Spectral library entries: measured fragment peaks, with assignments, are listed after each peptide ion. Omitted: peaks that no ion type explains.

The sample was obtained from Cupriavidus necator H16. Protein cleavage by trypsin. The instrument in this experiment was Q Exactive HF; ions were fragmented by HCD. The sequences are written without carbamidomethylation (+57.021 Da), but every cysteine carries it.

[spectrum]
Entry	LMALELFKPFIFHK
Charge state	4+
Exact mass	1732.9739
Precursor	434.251
m/z (Th);abundance;Annotation
120.081;33;immonium F
129.102;100;y1-H2O
130.086;8;y1-NH3
147.113;12;y1
157.134;67;internal AL-CO
175.090;28;internal MA-CO
185.129;28;internal AL
203.085;22;internal MA
215.139;22;internal LE-CO
217.137;56;a2
225.123;3;internal LE-H2O
233.165;9;internal LF-CO
243.134;31;internal LE
245.132;26;b2
257.140;4;internal FH-CO
261.160;4;internal LF
266.161;12;y2-H2O
276.171;29;internal FK
284.172;28;y2
285.135;17;internal FH
314.171;15;internal ALE
316.169;25;b3
356.218;7;internal LEL
358.213;5;internal PFI
394.727;10;y6^2+
401.258;4;a4
413.230;3;y3-H2O
427.256;6;internal ALEL
429.252;4;b4
431.240;24;y3
445.212;5;internal MALE
458.774;9;y7^2+
486.309;3;internal LFKP
505.281;5;internal PFIF
532.309;8;y8^2+
544.326;8;y4
588.850;17;y9^2+
642.340;11;internal PFIFH
644.367;18;y10-H2O^2+
653.372;27;y10^2+
691.393;8;y5
709.914;15;y11^2+
736.427;3;y12-H2O^2+
745.432;17;y12^2+
788.446;94;y6
916.541;14;y7
1063.611;11;y8
1176.693;3;y9
Reliability: 0.99

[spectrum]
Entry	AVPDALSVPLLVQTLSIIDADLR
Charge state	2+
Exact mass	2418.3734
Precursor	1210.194
m/z (Th);abundance;Annotation
175.119;2;y1
213.087;5;internal PD
284.124;22;internal PDA
288.203;14;y2
324.228;1;internal PLL
397.208;21;internal PDAL
403.231;1;y3
423.297;1;internal VPLL
454.230;3;b5
474.267;7;y4
484.240;5;internal PDALS
539.318;2;a6
567.314;6;b6
583.309;4;internal PDALSV
589.294;4;y5
626.352;2;a7
636.334;8;b7-H2O
654.345;9;b7
702.378;4;y6
725.419;1;a8
735.405;6;b8-H2O
753.415;4;b8
815.466;2;y7
833.992;2;y15^2+
902.494;7;y8
1015.580;3;y9
1116.627;5;y10
1227.662;2;y11-NH3
1244.685;9;y11
1343.754;11;y12
1456.836;5;y13
1569.932;2;y14
1648.964;2;y15-H2O
1649.961;2;y15-NH3
1666.976;100;y15
1766.043;6;y16
1853.079;11;y17
1966.161;3;y18
Reliability: 0.99

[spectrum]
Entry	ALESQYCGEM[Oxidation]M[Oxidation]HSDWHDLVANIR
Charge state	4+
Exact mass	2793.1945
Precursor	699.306
m/z (Th);abundance;Annotation
215.139;17;internal LE-CO
216.098;67;internal SQ
243.134;19;internal LE
314.171;28;b3
324.101;19;internal YC
324.145;14;internal WH
327.130;58;internal ESQ-H2O
345.141;15;internal ESQ
379.162;13;internal SQY
469.264;41;y8^2+
473.283;53;y4
553.791;16;y9-NH3^2+
562.304;64;y9^2+
572.351;58;y5
648.288;29;y16^3+
663.333;26;y11^2+
685.436;58;y6
701.633;49;y17^3+
731.863;21;y12^2+
755.987;56;y18^3+
800.463;100;y7
805.376;13;y13^2+
827.685;20;y20^3+
846.899;19;y14-CH4SO^2+
878.897;10;y14^2+
879.397;18;y14^2+ isotope
937.522;28;y8
939.931;62;y16-CH4SO^2+
971.930;54;y16^2+
1019.948;38;y17-CH4SO^2+
1051.946;34;y17^2+
1101.478;52;y18-CH4SO^2+
1123.600;17;y9
1133.477;43;y18^2+
1325.664;13;y11
Reliability: 0.99

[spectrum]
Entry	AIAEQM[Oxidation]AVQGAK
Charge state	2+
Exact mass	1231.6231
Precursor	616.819
m/z (Th);abundance;Annotation
86.097;44;immonium L/I
101.071;10;immonium Q
147.113;42;y1
157.133;100;a2
185.128;62;b2
201.087;13;internal AE
218.149;10;y2
256.165;12;b3
275.171;19;y3
403.230;14;y4
424.719;15;y8^2+
720.377;14;y7
784.431;14;y8-CH4SO
848.427;14;y8
977.468;13;y9
984.516;13;y10-CH4SO
985.526;14;y10-CH4SO isotope
1048.510;39;y10
Reliability: 0.99